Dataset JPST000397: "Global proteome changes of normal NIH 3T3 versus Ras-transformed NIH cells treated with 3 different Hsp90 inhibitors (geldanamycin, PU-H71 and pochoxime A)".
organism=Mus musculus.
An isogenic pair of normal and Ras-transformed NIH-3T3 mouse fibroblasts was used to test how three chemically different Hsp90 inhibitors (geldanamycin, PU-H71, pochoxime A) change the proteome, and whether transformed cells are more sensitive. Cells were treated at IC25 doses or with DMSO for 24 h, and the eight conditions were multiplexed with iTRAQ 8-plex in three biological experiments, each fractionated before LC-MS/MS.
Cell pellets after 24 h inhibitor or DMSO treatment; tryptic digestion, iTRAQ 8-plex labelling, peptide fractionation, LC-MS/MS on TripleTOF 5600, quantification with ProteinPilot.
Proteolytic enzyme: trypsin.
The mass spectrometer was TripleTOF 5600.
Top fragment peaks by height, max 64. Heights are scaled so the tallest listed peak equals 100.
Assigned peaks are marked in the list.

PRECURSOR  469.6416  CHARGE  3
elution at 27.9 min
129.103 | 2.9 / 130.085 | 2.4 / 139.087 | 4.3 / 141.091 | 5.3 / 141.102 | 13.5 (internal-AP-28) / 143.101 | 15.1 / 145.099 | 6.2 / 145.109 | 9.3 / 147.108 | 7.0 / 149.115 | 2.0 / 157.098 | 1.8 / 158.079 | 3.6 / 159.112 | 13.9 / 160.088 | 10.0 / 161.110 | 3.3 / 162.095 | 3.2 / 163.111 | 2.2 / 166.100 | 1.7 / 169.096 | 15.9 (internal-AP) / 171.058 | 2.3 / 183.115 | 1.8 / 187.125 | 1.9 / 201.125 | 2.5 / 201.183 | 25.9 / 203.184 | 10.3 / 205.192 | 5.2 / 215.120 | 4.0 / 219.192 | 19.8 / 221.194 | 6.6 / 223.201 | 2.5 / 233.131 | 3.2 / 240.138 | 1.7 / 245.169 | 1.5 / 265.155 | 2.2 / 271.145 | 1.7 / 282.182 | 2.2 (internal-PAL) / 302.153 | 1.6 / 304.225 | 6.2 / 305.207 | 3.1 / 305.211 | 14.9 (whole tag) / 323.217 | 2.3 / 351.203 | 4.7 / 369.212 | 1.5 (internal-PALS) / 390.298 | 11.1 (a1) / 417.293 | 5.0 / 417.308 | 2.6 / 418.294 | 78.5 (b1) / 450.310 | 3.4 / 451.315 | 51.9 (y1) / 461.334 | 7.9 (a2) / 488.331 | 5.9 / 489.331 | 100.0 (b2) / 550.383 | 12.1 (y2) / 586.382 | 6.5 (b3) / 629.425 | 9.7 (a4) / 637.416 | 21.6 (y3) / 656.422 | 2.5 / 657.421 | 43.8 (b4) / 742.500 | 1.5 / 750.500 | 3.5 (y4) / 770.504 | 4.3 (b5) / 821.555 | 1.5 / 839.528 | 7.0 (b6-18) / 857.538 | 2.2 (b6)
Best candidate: [iTRAQ8plex]-LAPALSVK[iTRAQ8plex] (prob. 99%)
Molecular formula: C51[13C]14H115N15[15N]2O16 | Calculated monoisotopic mass: 1405.9118 Da | Backbone bonds with an ion: 7 of 7 | Species: Mus musculus | Observed mass: 1405.903 Da | Order not shown by the fragments: none